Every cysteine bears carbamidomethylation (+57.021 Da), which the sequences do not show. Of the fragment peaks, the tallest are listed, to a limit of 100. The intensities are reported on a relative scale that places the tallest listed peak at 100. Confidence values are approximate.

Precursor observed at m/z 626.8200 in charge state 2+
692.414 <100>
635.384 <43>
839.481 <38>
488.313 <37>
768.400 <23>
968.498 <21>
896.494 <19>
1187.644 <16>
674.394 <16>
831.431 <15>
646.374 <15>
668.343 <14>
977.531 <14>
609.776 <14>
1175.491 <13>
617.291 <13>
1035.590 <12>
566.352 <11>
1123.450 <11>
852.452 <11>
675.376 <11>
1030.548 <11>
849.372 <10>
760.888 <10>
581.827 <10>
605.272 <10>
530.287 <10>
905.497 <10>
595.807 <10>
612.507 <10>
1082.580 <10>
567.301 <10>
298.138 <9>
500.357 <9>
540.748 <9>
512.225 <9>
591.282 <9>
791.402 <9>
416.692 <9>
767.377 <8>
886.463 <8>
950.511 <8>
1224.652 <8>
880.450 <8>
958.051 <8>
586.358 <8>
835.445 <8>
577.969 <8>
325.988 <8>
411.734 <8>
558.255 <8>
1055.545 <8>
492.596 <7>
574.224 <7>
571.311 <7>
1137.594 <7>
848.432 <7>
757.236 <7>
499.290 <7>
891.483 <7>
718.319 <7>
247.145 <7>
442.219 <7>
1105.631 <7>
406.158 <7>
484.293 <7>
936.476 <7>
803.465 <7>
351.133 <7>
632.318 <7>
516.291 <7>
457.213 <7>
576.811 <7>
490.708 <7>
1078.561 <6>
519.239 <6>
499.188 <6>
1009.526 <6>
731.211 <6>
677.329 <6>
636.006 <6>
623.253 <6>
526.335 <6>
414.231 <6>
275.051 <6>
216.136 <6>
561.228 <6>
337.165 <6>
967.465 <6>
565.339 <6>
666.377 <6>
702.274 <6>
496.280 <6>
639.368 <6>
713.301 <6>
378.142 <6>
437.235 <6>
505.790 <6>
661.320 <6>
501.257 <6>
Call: [Glu->pyro-Glu]-ETSNFGFSLLR [0.80]
Ion assignments:
411.734  y7-17^2
488.313  y4
561.228  b5
571.311  y10^2
635.384  y5
674.394  y6-18
675.376  y6-17
692.414  y6
839.481  y7
936.476  y8-17

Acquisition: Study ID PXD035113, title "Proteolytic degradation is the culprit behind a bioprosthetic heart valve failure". This sample is of Homo sapiens origin. The digesting enzyme was trypsin. The instrument was maXis.